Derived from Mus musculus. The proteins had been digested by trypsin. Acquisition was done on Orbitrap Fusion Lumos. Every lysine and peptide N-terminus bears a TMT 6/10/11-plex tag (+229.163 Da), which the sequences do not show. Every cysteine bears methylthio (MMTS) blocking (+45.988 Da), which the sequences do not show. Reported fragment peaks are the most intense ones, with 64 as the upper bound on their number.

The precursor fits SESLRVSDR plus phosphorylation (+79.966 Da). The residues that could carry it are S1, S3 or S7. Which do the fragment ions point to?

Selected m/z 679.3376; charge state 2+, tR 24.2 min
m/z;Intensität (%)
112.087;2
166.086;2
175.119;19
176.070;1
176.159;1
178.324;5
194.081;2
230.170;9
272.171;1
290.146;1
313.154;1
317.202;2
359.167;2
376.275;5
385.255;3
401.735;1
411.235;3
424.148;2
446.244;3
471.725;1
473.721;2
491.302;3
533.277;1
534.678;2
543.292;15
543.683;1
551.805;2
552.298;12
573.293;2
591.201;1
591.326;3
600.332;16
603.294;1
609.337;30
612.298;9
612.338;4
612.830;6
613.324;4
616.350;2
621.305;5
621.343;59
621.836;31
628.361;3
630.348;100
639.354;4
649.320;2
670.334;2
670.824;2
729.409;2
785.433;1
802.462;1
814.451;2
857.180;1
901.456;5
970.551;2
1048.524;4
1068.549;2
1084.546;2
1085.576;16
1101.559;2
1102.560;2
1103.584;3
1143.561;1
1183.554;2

Result: site S7, SESLRVS[Phospho]DR. The fragment evidence, b5 2+ at 401.735, b3 at 533.277 and b5 at 802.462, agrees with S7 but not with S3. Localization to S7 is in line with b1 at 317.202, b5 2+ at 401.735 and b2 at 446.244; localization to S1 is not.

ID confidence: high
Annotated peaks:
immonium R-NH3 112.087
y1 175.119
whole tag 230.170
y2 290.146
b1 317.202
y3-H3PO4 359.167
b5 2+ 401.735
b2 446.244
b3 533.277
b8-H3PO4 2+ 543.292
precursor-H3PO4 2+ 630.348
precursor-H2O 2+ 670.334
precursor-NH3 2+ 670.824
b5-NH3 785.433
b5 802.462
y7-H3PO4 814.451
b7-H3PO4 970.551
b8-H3PO4 1085.576
b8 1183.554